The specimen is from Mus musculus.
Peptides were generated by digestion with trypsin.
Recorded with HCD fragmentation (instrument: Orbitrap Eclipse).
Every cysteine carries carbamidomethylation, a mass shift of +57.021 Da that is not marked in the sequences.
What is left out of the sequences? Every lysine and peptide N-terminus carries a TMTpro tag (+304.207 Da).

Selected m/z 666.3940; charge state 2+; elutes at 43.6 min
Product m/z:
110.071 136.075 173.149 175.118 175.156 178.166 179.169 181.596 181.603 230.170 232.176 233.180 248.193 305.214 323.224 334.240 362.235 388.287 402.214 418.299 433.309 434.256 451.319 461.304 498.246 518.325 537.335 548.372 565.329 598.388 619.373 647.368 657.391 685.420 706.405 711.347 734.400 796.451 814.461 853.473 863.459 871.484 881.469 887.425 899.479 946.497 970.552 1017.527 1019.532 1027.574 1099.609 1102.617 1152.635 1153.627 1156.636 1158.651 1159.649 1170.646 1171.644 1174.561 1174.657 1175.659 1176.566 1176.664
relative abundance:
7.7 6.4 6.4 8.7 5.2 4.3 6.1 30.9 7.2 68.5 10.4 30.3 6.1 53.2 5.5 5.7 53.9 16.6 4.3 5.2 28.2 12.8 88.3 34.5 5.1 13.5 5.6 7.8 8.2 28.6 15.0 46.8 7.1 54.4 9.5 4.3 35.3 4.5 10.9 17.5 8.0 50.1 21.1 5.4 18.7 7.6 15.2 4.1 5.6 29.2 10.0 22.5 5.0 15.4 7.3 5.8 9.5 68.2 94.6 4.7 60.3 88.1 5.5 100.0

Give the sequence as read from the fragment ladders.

Precursor m/z = 666.3940, charge = 2+, neutral mass = 1330.773 Da.

y ions in order from the C-terminus, measured from water plus a proton (19.018):
y1 451.319: +432.301 = K(+304.21)
y2 598.388: +147.069 = F
y3 685.420: +87.032 = S
y4 814.461: +129.041 = E
y5 871.484: +57.023 = G
y6 970.552: +99.068 = V
Whole peptide (MH+) minus the last y ion: 361.23 = G with the terminal +304.21

Starting from a proton (1.007), the b series reads from the N-terminus:
b1 362.235: +361.228 = G with the terminal +304.21
b2 461.304: +99.069 = V
b3 518.325: +57.021 = G
b4 647.368: +129.043 = E
b5 734.400: +87.032 = S
b6 881.469: +147.069 = F
Taking water and the last b ion from MH+ leaves 432.30 = K(+304.21)

Assigned peptide GVGESFK, theoretical mass 1330.774 Da.

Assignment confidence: 99%
Matched peaks:
cleaved tag: 305.21
a1: 334.24
b1: 362.24
a2: 433.31
y1: 451.32
b2: 461.30
b3: 518.33
y2: 598.39
a4: 619.37
b4: 647.37
p-H2O++: 657.39
y3: 685.42
a5: 706.41
b5: 734.40
y4-H2O: 796.45
y4: 814.46
y5-H2O: 853.47
b6-H2O: 863.46
y5: 871.48
b6: 881.47
y6: 970.55